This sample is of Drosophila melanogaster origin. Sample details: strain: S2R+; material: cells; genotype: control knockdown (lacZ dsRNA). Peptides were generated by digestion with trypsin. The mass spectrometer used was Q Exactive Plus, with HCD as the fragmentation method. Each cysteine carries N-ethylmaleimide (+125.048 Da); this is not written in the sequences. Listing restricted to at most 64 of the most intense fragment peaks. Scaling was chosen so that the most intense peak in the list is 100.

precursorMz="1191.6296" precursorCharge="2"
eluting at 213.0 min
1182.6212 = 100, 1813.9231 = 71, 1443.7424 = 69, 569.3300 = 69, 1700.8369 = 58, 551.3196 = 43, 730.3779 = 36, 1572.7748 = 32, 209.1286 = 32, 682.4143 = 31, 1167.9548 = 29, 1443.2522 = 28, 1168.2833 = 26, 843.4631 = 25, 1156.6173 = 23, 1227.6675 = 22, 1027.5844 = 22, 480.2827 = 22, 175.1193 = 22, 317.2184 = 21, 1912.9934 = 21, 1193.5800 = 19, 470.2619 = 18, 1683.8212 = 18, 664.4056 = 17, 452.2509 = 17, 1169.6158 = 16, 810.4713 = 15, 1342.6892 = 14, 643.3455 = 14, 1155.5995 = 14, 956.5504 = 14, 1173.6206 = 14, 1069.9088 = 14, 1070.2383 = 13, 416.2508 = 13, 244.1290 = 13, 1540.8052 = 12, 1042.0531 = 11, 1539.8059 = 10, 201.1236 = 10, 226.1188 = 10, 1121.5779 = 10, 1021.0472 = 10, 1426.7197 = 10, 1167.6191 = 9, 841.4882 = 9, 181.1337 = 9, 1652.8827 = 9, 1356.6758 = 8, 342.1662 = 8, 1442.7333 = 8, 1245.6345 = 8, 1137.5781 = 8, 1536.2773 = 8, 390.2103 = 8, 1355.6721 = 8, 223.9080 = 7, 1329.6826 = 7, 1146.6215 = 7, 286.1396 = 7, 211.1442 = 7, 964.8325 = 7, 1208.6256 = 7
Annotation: no ion series assigned
Match: no reliable match
Precursor neutral mass: 2381.245 Da